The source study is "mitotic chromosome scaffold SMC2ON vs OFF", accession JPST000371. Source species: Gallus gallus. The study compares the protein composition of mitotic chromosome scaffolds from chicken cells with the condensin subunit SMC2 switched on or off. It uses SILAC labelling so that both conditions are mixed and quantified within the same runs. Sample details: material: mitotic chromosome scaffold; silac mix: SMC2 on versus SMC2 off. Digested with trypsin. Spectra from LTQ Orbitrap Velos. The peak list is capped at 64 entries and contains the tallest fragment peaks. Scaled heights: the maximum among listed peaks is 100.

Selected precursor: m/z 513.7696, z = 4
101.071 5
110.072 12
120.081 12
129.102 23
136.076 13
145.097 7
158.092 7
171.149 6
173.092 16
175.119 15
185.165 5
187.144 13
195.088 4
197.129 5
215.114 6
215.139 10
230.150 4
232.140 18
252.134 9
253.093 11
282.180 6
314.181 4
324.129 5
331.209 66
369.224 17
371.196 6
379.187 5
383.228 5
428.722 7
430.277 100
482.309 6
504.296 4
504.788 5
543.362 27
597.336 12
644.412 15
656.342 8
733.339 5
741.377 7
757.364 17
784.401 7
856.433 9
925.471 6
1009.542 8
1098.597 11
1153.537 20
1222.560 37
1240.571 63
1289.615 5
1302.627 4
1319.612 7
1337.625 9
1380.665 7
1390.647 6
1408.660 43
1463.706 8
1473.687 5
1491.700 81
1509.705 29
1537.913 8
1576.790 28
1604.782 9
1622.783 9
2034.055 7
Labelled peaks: imm H (110.072), imm F (120.081), AT-CO internal (145.097), y1-NH3 (158.092), AT internal (173.092), y1 (175.119), TI-CO internal (187.144), GH internal (195.088), TI-H2O internal (197.129), y2-NH3 (215.114), TI internal (215.139), b2 (230.150), y2 (232.140), y3-NH3 (314.181), y3 (331.209), PATI internal (383.228), y4 (430.277), y5 (543.362), y6 (644.412), b11 (1153.537), b12-H2O (1222.560), b12 (1240.571), b13-H2O (1319.612), b13 (1337.625), a14 (1380.665), b14-H2O (1390.647), b14 (1408.660), b15-H2O (1491.700), b15 (1509.705), b16-H2O (1604.782), b16 (1622.783)
Putative peptide: TKGHFSTGHAESPATIVVGR
Probability: 98%
PTMs: none | Monoisotopic mass: 2051.0548 Da | Error: -2.7 ppm | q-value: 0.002 | Protein match: Marker of proliferation Ki-67 (MKI67, A0A8V0XI12) | Position in protein: 893-912 | Protein's organism: Gallus gallus | Residues whose order the peaks leave open: T1-K2, G3-E11